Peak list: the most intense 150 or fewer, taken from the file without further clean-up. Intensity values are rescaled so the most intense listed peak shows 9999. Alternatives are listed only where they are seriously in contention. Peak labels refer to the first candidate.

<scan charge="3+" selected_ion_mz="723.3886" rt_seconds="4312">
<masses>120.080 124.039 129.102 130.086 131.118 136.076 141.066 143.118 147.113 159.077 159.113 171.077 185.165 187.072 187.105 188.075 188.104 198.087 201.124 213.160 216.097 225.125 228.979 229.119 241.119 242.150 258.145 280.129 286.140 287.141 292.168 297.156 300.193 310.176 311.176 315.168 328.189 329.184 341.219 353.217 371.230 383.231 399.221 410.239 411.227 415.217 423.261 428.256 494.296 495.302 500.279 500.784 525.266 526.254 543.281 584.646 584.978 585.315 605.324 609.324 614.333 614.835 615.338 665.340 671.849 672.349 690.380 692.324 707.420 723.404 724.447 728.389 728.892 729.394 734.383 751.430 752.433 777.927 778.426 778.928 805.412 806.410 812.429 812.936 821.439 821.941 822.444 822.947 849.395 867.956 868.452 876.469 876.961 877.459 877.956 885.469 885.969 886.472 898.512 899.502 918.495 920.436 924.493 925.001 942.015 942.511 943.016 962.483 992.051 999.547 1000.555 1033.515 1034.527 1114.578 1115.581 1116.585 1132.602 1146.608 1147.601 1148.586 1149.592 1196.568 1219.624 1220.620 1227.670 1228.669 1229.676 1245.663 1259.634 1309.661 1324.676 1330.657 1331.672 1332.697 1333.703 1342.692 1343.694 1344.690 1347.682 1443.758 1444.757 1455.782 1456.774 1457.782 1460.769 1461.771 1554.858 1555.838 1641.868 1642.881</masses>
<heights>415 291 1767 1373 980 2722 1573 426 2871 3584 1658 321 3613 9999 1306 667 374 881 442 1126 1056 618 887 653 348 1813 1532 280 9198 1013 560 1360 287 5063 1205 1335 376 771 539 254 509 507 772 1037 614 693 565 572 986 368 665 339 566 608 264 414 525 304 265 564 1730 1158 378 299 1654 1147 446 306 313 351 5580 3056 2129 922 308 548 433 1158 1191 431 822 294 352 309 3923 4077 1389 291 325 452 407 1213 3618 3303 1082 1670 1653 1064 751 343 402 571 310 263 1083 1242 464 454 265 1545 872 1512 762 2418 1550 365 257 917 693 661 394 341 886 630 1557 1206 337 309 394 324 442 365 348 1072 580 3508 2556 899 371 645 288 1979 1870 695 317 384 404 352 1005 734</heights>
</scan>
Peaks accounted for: y1 (147.113), y2 (310.176), y3 (423.261), y4 (494.296), y5 (609.324), y6 (751.430), y7 (898.512), y8 (999.547), y8^2 (500.279), y9 (1114.578), y10 (1227.670), y10^2 (614.333), y11 (1342.692), y11^2 (671.849), y12 (1455.782), y12^2 (728.389), y13 (1554.858), y13^2 (777.927), y14 (1641.868), y14^2 (821.439), y15^2 (885.469), y16^2 (942.015), b2 (187.072), b3 (286.140), b4 (399.221), y1-H2O (129.102), y1-NH3 (130.086), y2-H2O (292.168), y10-H2O^2 (605.324), y11-H2O (1324.676), y14-H2O^2 (812.429), y15-H2O^2 (876.469), y15-NH3^2 (876.961), a2 (159.077), a3 (258.145), a4 (371.230), VI-CO internal (185.165), QS-CO internal (188.104), QS-H2O internal (198.087), EV-CO internal (201.124), VI internal (213.160), QS internal (216.097), EV internal (229.119), IQ internal (242.150), QSV-H2O internal (297.156), SVI internal (300.193), QSV internal (315.168), VID internal (328.189), IQS internal (329.184), VIQ internal (341.219), SVID internal (415.217), imm F (120.080), imm Y (136.076), b2 13C (188.075), b3 13C (287.141), y4 13C (495.302), y8^2 13C (500.784), y10^2 13C (614.835), y10^2 13C2 (615.338), y11^2 13C (672.349), y12^2 13C (728.892), y12^2 13C2 (729.394), y6 13C (752.433), y13^2 13C (778.426), y13^2 13C2 (778.928), y14-H2O^2 13C (812.936), y14^2 13C (821.941), y14^2 13C2 (822.444), y14^2 13C3 (822.947), y15-NH3^2 13C (877.459), y15-NH3^2 13C2 (877.956), y15^2 13C (885.969), y15^2 13C2 (886.472), y16^2 13C (942.511), y16^2 13C2 (943.016), y8 13C (1000.555), y9 13C (1115.581), y9 13C2 (1116.585), y10 13C (1228.669), y10 13C2 (1229.676), y11 13C (1343.694), y11 13C2 (1344.690), y12 13C (1456.774), y12 13C2 (1457.782), y14 13C (1642.881)
Peptide: GEVIQSVIDLDTFK[Methyl]DAIYK (good)
PTMs: methylation on K14
Error: +1.3 ppm
Residues the ladder does not order: G1-E2

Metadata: Conditions of this sample: organism: Metallosphaera javensis; material: whole cells; treatment: none (host monoculture). The digesting enzyme was trypsin. Acquisition details: instrument Orbitrap Exploris 480, fragmentation HCD.